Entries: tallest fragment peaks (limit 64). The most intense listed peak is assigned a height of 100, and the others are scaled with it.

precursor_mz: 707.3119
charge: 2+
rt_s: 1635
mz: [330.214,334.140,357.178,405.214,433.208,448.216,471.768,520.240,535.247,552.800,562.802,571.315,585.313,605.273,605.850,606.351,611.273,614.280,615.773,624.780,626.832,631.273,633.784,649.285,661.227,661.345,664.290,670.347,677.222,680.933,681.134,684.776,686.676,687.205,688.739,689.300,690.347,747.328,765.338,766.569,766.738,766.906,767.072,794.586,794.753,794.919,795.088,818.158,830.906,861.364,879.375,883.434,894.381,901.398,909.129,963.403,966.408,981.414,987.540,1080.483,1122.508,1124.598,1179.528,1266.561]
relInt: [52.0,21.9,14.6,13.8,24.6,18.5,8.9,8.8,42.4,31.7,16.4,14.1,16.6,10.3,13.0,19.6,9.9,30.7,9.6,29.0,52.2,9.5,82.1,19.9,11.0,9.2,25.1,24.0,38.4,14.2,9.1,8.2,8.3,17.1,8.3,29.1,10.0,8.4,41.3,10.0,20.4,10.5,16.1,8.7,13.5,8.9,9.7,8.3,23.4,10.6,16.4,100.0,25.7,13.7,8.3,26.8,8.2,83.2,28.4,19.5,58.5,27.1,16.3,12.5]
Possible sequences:
1. GEFVSETESRGSE (confident)
Mods: none | Calculated mass: 1412.6056 Da | Explained intensity: 47% | Protein: Fibrinogen alpha chain (FGA, P02671) | Species: Homo sapiens | Precursor neutral mass: 1412.609 Da | Stretches of unproven order: G1-E2
Ions assigned: 334.140: b3, 405.214: a4, 433.208: b4, 448.216: y4, 520.240: b5, 535.247: y5, 605.273: y11-H2O^2+, 614.280: y11^2+, 624.780: b12-H2O^2+, 631.273: b6-H2O, 633.784: b12^2+, 649.285: b6, 664.290: y6, 747.328: y7-H2O, 765.338: y7, 861.364: b8-H2O, 879.375: b8, 894.381: y8, 963.403: y9-H2O, 966.408: b9, 981.414: y9, 1080.483: y10, 1122.508: b10, 1179.528: b11, 1266.561: b12

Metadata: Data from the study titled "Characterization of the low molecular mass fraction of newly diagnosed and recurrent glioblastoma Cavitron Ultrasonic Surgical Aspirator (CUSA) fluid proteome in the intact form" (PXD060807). Organism of origin: Homo sapiens. Sample conditions: material: CUSA fluid from 5-ALA positive periphery; clinical group: newly diagnosed glioblastoma; extract: <10 kDa filtrate, intact peptides (FASP); pooling: pooled across patients. No enzymatic digestion preceded the measurement of these peptides. For these measurements the instrument was LTQ Orbitrap Elite.